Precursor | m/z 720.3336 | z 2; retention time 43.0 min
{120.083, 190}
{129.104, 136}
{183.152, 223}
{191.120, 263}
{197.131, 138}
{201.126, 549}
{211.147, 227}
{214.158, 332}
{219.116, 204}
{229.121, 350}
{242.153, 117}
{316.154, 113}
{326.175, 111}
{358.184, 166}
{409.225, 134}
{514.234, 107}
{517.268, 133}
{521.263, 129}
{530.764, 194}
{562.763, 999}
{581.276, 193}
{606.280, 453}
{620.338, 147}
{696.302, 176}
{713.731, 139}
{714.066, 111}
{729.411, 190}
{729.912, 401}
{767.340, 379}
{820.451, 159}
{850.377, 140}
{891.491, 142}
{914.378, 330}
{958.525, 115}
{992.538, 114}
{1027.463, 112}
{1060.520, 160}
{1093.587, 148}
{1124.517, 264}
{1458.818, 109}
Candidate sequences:
  DISPLM[+15.9949]ADGDAYR 90%
Share of listed intensity explained: 60%; Backbone bonds with an ion: 8 of 12; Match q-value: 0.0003; Organism: Carnobacterium maltaromaticum; Residues the ladder does not order: D1-I2, G9-D10, A11-R13
Peak identities: y10++ = 562.763 | a2 = 201.126 | y11++ = 606.280 | y7 = 767.340 | b2 = 229.121 | y8 = 914.378 | y10 = 1124.517 | PL internal = 211.147 | PL-CO internal = 183.152 | y10-CH4SO++ = 530.764 | y5 = 581.276 | y6 = 696.302 | PLM[+15.9949] internal = 358.184 | y10-CH4SO = 1060.520 | y8-CH4SO = 850.377 | y3 = 409.225 | b3 = 316.154 | y9 = 1027.463 | y9++ = 514.234
Further peaks fit a co-eluting peptide: AFETTASLVGSTEK, charge 2, m/z 720.88; its peaks: b2 = 219.116 | y5 = 521.263 | y8 = 820.451 | y9 = 891.491 | y10 = 992.538 | y11 = 1093.587

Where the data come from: Recorded for this sample: material: bacterial cells; medium: meat simulation medium; time: exponential growth phase. Digestion: trypsin. Mass spectrometer Q Exactive HF-X, fragmentation HCD.